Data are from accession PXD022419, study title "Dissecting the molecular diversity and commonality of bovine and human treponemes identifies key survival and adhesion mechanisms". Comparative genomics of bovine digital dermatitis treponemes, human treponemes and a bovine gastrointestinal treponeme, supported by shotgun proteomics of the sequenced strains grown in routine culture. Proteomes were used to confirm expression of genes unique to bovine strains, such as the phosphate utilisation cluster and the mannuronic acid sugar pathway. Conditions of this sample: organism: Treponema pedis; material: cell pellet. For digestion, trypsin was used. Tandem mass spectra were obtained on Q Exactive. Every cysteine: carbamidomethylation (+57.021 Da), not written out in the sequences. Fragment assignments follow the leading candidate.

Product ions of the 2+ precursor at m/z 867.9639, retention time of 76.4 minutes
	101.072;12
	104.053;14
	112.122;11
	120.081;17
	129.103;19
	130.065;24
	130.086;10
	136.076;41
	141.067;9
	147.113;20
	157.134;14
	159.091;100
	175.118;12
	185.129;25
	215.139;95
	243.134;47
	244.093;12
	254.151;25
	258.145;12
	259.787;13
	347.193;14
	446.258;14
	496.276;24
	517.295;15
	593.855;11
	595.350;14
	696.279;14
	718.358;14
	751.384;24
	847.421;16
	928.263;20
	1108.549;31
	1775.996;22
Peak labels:
* 147.11 = y1
* 347.19 = y3
* 446.26 = y4
* 517.30 = y5
* 751.38 = y7
* 1108.55 = y10
* 243.13 = b2
* 129.10 = y1-18
* 130.09 = y1-17
* 258.15 = y2-18
* 496.28 = b5-18
* 215.14 = a2
* 120.08 = immonium F
Assignment: ELLGTIVEEFSAVAEK [very likely]
Formula: C78H127N17O27
Share of listed intensity explained: 45%
Backbone bonds with an ion: 7 of 15
Protein match: 2-dehydropantoate 2-reductase (TPE_0341, S5ZJV2)
Location: 214-229
Residues whose order the peaks leave open: E1-L2, L3-I6, V7-E9, F10-S11, A14-E15